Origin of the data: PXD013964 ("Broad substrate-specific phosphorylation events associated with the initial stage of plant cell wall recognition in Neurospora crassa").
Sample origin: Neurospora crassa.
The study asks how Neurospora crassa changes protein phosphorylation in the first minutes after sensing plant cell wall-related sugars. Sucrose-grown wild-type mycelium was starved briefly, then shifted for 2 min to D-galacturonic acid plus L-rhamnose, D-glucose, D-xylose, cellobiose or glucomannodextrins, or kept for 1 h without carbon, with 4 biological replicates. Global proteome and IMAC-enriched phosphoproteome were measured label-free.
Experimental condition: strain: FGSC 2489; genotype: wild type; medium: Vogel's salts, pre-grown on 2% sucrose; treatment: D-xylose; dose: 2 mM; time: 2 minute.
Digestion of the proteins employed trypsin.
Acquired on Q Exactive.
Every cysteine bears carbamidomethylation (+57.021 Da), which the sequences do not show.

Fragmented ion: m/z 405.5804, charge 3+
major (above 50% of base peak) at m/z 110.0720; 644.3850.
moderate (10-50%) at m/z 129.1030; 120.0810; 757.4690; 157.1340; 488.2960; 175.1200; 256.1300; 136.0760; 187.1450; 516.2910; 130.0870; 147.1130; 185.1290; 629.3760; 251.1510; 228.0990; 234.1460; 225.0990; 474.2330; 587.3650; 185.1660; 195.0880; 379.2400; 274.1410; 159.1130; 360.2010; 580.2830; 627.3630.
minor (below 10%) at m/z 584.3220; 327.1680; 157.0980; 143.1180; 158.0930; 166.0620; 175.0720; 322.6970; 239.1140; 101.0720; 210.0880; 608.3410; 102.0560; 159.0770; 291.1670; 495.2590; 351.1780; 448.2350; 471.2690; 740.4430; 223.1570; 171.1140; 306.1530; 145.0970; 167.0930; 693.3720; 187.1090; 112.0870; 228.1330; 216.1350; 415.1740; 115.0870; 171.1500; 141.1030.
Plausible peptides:
* LASSVLGVGQRK (0.99)
Monoisotopic mass: 1213.7143 Da | Precursor mass error: +4.2 ppm | Backbone bonds with an ion: 6 of 11 | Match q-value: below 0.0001 | Protein: Ribosomal protein L19 (NCU05804, Q7S5N9) | Species: Neurospora crassa
Assignments:
mz,ion
147.1130,y1 +K
488.2960,y4 +GQR
587.3650,y5 +V
644.3850,y6 +G
322.6970,y6^2
757.4690,y7 +L
379.2400,y7^2
185.1290,b2 +LA
129.1030,y1-H2O
130.0870,y1-NH3
471.2690,y4-NH3
627.3630,y6-NH3
740.4430,y7-NH3
157.1340,a2
256.1300,internal-SSV-H2O
274.1410,internal-SSV
101.0720,Q immonium
112.0870,R-NH3 immonium